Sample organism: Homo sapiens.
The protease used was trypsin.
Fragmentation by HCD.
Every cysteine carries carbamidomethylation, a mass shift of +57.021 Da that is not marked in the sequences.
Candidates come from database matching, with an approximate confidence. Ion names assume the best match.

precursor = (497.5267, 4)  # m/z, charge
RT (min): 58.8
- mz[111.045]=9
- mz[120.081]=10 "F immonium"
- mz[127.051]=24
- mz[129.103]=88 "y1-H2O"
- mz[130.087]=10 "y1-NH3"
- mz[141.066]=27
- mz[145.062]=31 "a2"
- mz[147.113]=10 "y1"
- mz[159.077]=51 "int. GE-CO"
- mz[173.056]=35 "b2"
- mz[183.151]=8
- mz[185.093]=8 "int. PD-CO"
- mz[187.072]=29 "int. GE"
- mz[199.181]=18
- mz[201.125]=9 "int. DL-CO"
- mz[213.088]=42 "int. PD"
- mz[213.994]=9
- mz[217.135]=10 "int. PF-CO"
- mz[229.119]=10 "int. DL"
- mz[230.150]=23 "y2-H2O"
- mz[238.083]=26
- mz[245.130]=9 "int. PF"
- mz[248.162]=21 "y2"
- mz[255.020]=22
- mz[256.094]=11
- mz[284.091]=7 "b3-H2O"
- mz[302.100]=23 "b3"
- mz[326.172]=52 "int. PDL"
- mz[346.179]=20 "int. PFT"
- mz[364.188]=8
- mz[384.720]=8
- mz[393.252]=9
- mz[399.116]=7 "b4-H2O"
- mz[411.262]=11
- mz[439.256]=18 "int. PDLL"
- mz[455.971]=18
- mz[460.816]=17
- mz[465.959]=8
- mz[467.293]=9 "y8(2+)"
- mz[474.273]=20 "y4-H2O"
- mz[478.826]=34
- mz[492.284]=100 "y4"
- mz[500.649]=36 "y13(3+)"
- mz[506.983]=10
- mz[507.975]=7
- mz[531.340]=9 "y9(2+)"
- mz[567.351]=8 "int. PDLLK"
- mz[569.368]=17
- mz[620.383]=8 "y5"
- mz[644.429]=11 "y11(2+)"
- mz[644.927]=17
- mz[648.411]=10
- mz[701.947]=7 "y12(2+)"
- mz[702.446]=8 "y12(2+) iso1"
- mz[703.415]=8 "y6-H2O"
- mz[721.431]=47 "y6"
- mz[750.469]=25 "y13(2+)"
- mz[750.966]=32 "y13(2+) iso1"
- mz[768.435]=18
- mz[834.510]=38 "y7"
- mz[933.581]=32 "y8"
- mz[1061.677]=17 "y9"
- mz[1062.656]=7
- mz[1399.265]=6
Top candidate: N[+0.9840]GEDAPDLLKVITKPFTK
P(correct): 0.99
Elemental formula: C90H147N21O29; Calculated monoisotopic mass: 1986.0674 Da; Protein's organism: Homo sapiens